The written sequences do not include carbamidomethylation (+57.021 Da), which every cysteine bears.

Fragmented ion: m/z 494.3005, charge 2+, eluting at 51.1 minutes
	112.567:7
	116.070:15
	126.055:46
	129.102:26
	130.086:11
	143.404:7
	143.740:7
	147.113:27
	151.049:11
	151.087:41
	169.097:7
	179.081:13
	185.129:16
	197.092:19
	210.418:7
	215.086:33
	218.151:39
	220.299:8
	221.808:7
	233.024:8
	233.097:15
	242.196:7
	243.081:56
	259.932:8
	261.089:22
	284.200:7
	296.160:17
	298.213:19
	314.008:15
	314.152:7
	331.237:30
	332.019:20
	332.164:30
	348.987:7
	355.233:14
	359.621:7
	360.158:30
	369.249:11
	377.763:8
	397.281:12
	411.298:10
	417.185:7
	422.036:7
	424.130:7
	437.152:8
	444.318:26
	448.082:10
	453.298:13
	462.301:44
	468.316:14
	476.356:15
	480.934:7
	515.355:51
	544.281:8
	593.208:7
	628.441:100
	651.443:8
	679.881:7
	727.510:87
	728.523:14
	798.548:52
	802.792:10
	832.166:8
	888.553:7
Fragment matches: 147.113 = y1; 218.151 = y2; 331.237 = y3; 444.318 = y4; 515.355 = y5; 628.441 = y6; 727.510 = y7; 798.548 = y8; 261.089 = b2; 360.158 = b3; 544.281 = b5; 129.102 = y1-H2O; 130.086 = y1-NH3; 197.092 = b2-CH4SO; 243.081 = b2-H2O; 296.160 = b3-CH4SO; 233.097 = a2; 332.164 = a3; 462.301 = prec-CH4SO²⁺; 185.129 = int. LA; 284.200 = int. AVL; 298.213 = int. LAL; 355.233 = int. AVLA; 369.249 = int. ALLA; 397.281 = int. VLAL; 411.298 = int. LALL
Best match: (+42.01)-M(+15.99)AVLALLAK (confident)
Calculated mass: 986.5834 Da
Error: +3.0 ppm
Bond coverage: 8 of 8
Organism: Homo sapiens
Stretches of unproven order: none

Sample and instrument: The specimen is from Homo sapiens. Protease used: trypsin. The peptide ions were fragmented by HCD.